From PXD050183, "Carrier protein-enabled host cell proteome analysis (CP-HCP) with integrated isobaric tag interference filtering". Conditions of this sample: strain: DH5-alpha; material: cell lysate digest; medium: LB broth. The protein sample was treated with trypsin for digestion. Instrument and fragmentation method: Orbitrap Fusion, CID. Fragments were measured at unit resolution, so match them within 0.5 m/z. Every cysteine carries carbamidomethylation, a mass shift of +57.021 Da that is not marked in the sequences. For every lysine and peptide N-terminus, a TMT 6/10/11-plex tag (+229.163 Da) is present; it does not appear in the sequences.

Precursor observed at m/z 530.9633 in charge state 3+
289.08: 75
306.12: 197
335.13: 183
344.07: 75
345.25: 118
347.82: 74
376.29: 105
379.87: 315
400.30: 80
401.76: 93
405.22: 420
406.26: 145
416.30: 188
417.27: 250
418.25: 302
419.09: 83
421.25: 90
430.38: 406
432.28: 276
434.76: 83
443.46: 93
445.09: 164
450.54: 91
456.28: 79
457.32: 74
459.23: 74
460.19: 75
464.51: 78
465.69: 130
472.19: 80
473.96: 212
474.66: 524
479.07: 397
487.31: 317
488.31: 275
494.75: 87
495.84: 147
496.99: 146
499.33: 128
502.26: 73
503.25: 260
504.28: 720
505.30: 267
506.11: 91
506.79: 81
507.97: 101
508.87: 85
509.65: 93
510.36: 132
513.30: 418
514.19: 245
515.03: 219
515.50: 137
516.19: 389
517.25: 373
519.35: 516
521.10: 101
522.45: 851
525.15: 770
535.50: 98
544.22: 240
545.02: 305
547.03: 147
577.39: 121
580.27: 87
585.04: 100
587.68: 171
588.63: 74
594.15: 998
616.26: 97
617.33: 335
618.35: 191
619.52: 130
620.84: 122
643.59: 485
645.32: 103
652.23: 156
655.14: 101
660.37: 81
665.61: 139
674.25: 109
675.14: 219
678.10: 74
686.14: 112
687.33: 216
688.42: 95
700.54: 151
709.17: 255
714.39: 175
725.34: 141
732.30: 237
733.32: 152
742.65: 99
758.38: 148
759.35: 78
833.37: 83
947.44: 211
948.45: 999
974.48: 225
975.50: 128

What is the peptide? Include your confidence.
- TLGGEATDIVVMR, probability 99%

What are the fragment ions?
[(289.08, "y2-NH3"), (306.12, "y2"), (379.87, "b6++"), (405.22, "y3"), (406.26, "y3 M+1"), (416.30, "a2"), (417.27, "y7++"), (430.38, "b7++"), (504.28, "y4"), (505.30, "y4 M+1"), (525.15, "precursor-H2O+++"), (594.15, "b10++"), (617.33, "y5"), (643.59, "b11++"), (687.33, "b5"), (688.42, "b5 M+1"), (709.17, "b12++"), (732.30, "y6"), (758.38, "b6"), (759.35, "b6 M+1"), (833.37, "y7"), (974.48, "b8"), (975.50, "b8 M+1")]

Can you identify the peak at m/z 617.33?
At m/z 617.33: y5, corresponding to the last 5 residues (IVVMR), charge 1+.

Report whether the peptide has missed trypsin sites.
No, none.